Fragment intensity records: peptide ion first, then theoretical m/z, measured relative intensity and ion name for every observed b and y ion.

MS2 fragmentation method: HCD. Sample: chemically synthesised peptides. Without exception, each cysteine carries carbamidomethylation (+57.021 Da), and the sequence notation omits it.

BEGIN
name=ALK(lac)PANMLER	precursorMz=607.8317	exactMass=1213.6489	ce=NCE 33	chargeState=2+
- 175.12 (5) = y1
- 185.13 (4) = b2
- 304.16 (1) = y2
- 385.24 (14) = b3
- 415.71 (5) = y7++
- 417.25 (1) = y3
- 515.77 (8) = y8++
- 548.29 (1) = y4
- 572.31 (1) = y9++
- 662.33 (3) = y5
- 733.37 (6) = y6
- 830.42 (100) = y7
- 1030.54 (8) = y8
END

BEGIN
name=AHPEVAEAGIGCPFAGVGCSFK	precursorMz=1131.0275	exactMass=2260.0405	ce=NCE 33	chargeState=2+
- 147.11 (7) = y1
- 209.10 (100) = b2
- 294.18 (10) = y2
- 306.16 (4) = b3
- 381.21 (12) = y3
- 435.20 (19) = b4
- 534.27 (17) = b5
- 541.24 (8) = y4
- 598.27 (43) = y5
- 605.30 (10) = b6
- 697.33 (10) = y6
- 734.35 (8) = b7
- 754.35 (38) = b15++
- 754.36 (38) = y7
- 805.38 (9) = b8
- 825.39 (23) = y8
- 862.41 (9) = b9
- 972.46 (4) = y9
- 975.49 (7) = b10
- 984.44 (5) = b20++
- 1032.51 (2) = b11
- 1069.51 (44) = y10
- 1192.54 (4) = b12
- 1229.54 (8) = y11
- 1286.57 (23) = y12
- 1456.67 (14) = y14
- 1527.71 (7) = y15
- 1656.75 (3) = y16
- 1727.79 (3) = y17
END

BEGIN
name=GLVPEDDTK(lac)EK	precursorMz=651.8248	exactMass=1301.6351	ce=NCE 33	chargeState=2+
- 147.11 (8) = y1
- 171.11 (27) = b2
- 270.18 (6) = b3
- 276.16 (3) = y2
- 476.27 (6) = y3
- 517.24 (100) = y8++
- 566.77 (3) = y9++
- 577.32 (12) = y4
- 692.35 (8) = y5
- 807.37 (29) = y6
- 936.42 (30) = y7
- 1033.47 (98) = y8
- 1132.54 (3) = y9
END

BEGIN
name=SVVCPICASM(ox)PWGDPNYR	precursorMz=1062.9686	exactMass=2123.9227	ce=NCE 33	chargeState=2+
- 175.12 (13) = y1
- 187.11 (26) = b2
- 286.18 (11) = b3
- 549.28 (100) = y4
- 721.33 (7) = y6
- 907.41 (3) = y7
- 1004.46 (48) = y8
- 1151.49 (5) = y9
- 1238.53 (9) = y10
- 1309.56 (4) = y11
END

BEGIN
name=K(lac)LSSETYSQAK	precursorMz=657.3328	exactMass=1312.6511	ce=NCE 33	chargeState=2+
- 147.11 (4) = y1
- 218.15 (5) = y2
- 314.21 (19) = b2
- 346.21 (5) = y3
- 401.24 (15) = b3
- 433.24 (17) = y4
- 488.27 (1) = b4
- 596.30 (8) = y5
- 617.31 (1) = b5
- 697.35 (14) = y6
- 718.36 (1) = b6
- 826.39 (9) = y7
- 913.43 (19) = y8
- 1000.46 (100) = y9
- 1096.52 (1) = b9
- 1113.54 (18) = y10
END

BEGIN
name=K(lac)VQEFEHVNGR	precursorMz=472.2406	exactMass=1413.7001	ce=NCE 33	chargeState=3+
- 175.12 (34) = y1
- 232.14 (17) = y2
- 291.66 (57) = y5++
- 300.19 (20) = b2
- 346.18 (78) = y3
- 356.18 (9) = y6++
- 428.25 (9) = b3
- 429.71 (28) = y7++
- 445.25 (100) = y4
- 485.74 (17) = b7++
- 494.24 (15) = y8++
- 557.29 (5) = b4
- 558.27 (17) = y9++
- 582.31 (98) = y5
- 607.80 (17) = y10++
- 704.36 (1) = b5
- 711.35 (52) = y6
- 833.40 (2) = b6
- 858.42 (72) = y7
- 970.46 (7) = b7
- 987.46 (44) = y8
- 1115.52 (3) = y9
END

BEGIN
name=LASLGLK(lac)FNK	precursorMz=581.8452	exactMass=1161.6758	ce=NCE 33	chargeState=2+
- 147.11 (42) = y1
- 185.13 (69) = b2
- 261.16 (18) = y2
- 272.16 (29) = b3
- 408.22 (29) = y3
- 608.34 (36) = y4
- 721.42 (10) = y5
- 778.45 (100) = y6
- 891.53 (18) = y7
- 978.56 (68) = y8
- 1049.60 (29) = y9
END

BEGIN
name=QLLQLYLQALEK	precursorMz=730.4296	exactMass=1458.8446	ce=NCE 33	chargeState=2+
- 147.11 (26) = y1
- 242.15 (100) = b2
- 276.16 (17) = y2
- 355.23 (47) = b3
- 389.24 (21) = y3
- 460.28 (39) = y4
- 483.29 (8) = b4
- 588.34 (21) = y5
- 701.42 (40) = y6
- 864.48 (73) = y7
- 977.57 (64) = y8
- 1105.63 (38) = y9
- 1218.71 (47) = y10
END